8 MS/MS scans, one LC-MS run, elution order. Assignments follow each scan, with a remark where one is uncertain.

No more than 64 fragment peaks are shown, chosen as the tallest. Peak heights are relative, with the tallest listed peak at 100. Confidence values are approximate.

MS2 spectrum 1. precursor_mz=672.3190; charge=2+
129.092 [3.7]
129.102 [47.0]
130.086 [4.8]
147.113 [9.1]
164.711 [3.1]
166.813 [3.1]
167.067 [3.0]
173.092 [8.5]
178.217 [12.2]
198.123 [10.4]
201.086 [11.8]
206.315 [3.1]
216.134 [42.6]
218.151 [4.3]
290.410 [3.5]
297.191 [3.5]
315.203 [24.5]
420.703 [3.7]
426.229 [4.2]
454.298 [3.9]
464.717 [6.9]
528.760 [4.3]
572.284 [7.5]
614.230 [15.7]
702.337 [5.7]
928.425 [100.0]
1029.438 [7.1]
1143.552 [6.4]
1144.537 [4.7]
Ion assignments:
* 147.113 = y1 +K
* 218.151 = y2 +A
* 315.203 = y3 +P
* 702.337 = y6 +EEE
* 928.425 = y8 +PE
* 464.717 = y8(2+)
* 528.760 = y9(2+) +K
* 1143.552 = y10 +S
* 572.284 = y10(2+)
* 201.086 = b2 +AE
* 1029.438 = b9
* 129.102 = y1-H2O
* 130.086 = y1-NH3
* 297.191 = y3-H2O
* 173.092 = a2
* 198.123 = SK-H2O internal
* 216.134 = SK internal
* 614.230 = PEEEE internal
Best hit: AESKPEEEEPAK (confidence 0.99)

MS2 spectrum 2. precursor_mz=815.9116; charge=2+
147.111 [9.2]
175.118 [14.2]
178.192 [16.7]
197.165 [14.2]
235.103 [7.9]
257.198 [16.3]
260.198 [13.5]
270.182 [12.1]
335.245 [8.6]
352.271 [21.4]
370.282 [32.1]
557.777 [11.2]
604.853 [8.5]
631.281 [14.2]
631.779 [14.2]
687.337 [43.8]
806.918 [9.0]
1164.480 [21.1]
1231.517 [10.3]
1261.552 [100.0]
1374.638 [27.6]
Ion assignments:
* 147.111 = y1 +K
* 260.198 = y2 +L
* 1164.480 = y10
* 1261.552 = y11 +P
* 631.281 = y11(2+)
* 1374.638 = y12 +L
* 257.198 = b2 +KK
* 370.282 = b3 +L
* 352.271 = b3-H2O
* 806.918 = precursor-H2O(2+)
* 631.779 = y11(2+) 13C
Best hit: KKLPSEDDEAEELK (confidence 0.90)

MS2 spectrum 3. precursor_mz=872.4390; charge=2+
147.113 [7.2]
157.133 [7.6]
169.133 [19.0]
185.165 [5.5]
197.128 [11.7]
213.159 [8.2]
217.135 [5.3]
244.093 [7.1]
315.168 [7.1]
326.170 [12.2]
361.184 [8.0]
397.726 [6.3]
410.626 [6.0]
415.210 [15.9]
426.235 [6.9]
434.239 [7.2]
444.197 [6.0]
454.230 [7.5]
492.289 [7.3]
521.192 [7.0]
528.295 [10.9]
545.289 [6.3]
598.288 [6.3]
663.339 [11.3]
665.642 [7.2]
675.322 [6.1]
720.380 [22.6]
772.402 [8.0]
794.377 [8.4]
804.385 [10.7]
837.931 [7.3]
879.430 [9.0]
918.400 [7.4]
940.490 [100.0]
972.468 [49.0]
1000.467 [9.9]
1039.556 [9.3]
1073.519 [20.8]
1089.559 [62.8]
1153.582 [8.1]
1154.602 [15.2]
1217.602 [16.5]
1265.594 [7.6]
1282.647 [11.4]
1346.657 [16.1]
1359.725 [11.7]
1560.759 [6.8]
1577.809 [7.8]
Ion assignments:
* 147.113 = y1 +K
* 415.210 = y3 +HM
* 528.295 = y4 +I
* 940.490 = y8
* 1039.556 = y9 +V
* 1282.647 = y11 +EN
* 804.385 = b8
* 157.133 = a2
Best hit: LAGGYENVPTVDIHMK (confidence 0.90)

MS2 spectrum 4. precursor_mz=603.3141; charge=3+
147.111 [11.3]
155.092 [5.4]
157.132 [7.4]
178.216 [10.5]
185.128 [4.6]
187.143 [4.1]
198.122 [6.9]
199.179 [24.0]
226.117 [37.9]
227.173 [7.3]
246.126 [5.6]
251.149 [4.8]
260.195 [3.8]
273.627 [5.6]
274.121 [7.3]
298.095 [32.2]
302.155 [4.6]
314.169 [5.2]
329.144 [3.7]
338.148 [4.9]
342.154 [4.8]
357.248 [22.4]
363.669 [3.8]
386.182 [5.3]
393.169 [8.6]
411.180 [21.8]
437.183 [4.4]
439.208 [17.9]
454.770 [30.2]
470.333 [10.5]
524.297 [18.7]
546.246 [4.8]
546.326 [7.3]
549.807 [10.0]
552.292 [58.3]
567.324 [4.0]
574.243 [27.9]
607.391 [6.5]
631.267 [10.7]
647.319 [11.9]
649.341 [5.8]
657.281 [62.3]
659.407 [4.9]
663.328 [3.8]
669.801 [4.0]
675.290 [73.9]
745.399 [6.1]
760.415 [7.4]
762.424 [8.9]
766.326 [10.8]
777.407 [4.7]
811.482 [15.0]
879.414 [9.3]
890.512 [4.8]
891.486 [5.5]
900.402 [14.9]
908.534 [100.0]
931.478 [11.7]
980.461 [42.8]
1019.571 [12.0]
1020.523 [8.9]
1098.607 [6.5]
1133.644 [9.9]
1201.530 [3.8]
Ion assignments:
* 147.111 = y1 +K
* 260.195 = y2 +L
* 357.248 = y3 +P
* 470.333 = y4 +L
* 607.391 = y5 +H
* 811.482 = y7 +GF
* 908.534 = y8 +P
* 454.770 = y8(2+)
* 1133.644 = y10 +PQ
* 567.324 = y10(2+)
* 298.095 = b2 +HC(+57.02)
* 411.180 = b3 +I
* 574.243 = b4 +Y
* 675.290 = b5 +T
* 338.148 = b5(2+)
* 900.402 = b7 +PQ
* 1201.530 = b10 +PGF
* 669.801 = b11(2+) +H
* 1019.571 = y9-NH3
* 393.169 = b3-H2O
* 657.281 = b5-H2O
* 329.144 = b5-H2O(2+)
* 546.246 = a4
* 198.122 = PQ-CO internal
* 226.117 = PQ internal
* 246.126 = C(+57.02)I-CO internal
* 251.149 = HL internal
* 274.121 = C(+57.02)I internal
* 342.154 = GFH internal
* 437.183 = C(+57.02)IY internal
* 439.208 = PGFH internal
* 552.292 = PGFHL internal
* 649.341 = PGFHLP internal
Best hit: HC(+57.02)IYTPQPGFHLPLK (confidence 0.99)

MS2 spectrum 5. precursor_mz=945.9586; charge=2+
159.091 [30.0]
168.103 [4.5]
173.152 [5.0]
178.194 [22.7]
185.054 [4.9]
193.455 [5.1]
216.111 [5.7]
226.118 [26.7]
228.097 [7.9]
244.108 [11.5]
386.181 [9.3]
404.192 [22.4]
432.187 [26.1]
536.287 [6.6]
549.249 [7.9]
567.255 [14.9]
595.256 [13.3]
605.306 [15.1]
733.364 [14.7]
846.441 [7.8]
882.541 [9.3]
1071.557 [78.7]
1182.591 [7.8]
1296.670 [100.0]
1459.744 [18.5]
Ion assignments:
* 605.306 = y5
* 733.364 = y6 +Q
* 846.441 = y7 +I
* 1071.557 = y9 +PQ
* 536.287 = y9(2+)
* 1296.670 = y11 +PQ
* 1459.744 = y12 +Y
* 432.187 = b4
* 595.256 = b5 +Y
* 1182.591 = y10-NH3
* 228.097 = b3-H2O
* 404.192 = a4
* 567.255 = a5
* 216.111 = GW-CO internal
* 226.118 = PQ internal
* 244.108 = GW internal
* 159.091 = immonium W
Best hit: STGWYPQPQIQWSNAK (confidence 0.90)

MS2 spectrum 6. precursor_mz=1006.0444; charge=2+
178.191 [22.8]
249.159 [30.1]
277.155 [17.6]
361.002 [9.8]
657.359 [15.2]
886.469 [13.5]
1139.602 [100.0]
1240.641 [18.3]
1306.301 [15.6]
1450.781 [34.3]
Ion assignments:
* 657.359 = y6
* 886.469 = y8 +TQ
* 1139.602 = y11 +PGV
* 1240.641 = y12 +T
* 1450.781 = y14 +PL
* 277.155 = b2 +YI
* 249.159 = a2
Best hit: YILGNPLTPGVTQGPQIDK (confidence 0.90)

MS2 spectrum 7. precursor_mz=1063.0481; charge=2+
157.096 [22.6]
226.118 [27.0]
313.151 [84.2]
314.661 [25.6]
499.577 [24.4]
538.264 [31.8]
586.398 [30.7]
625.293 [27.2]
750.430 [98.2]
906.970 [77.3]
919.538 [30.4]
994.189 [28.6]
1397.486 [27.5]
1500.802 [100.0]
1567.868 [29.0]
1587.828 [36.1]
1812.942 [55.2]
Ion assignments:
* 586.398 = y5
* 1500.802 = y13
* 1587.828 = y14 +S
* 1812.942 = y17 +PGA
* 906.970 = y17(2+)
* 313.151 = b3 +SPQ
* 538.264 = b6 +PGA
* 625.293 = b7 +S
* 157.096 = a2
* 226.118 = PQ internal
Best hit: SPQPGASPQEDIANFQVLVK (confidence 0.60) / another sequence or form (confidence 0.40)

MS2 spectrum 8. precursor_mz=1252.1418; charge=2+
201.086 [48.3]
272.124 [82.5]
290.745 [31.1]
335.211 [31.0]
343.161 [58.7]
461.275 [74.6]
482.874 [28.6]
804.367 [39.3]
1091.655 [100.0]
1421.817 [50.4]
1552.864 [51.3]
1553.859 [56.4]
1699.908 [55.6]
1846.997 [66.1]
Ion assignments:
* 461.275 = y4
* 1091.655 = y10
* 1421.817 = y13 +SDK
* 1552.864 = y14 +M
* 1699.908 = y15 +F
* 1846.997 = y16 +F
* 201.086 = b2 +AE
* 272.124 = b3 +A
* 343.161 = b4 +A
* 804.367 = b7 +WQF
* 1553.859 = y14 13C
Best hit: AEAAWQFFMSDKPLHLAVSLNK (confidence 0.90)

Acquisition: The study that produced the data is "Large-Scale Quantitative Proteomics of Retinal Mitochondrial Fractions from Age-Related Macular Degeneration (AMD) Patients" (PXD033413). The sample analysed here came from Homo sapiens. RPE pellets freeze/thawed, differential centrifugation to organelle-enriched fraction; surfactant cocktail extraction, precipitation, on-pellet tryptic digestion; nano-LC (65 cm C18, 180 min) Orbitrap Fusion Lumos DDA, HCD, 240k MS1 (IonStar label-free). The sample: material: retinal pigment epithelium, organelle-enriched fraction; clinical group: early AMD (Minnesota Grading System stage 2). Digestion was done with trypsin. The measurements were made on Orbitrap Fusion Lumos.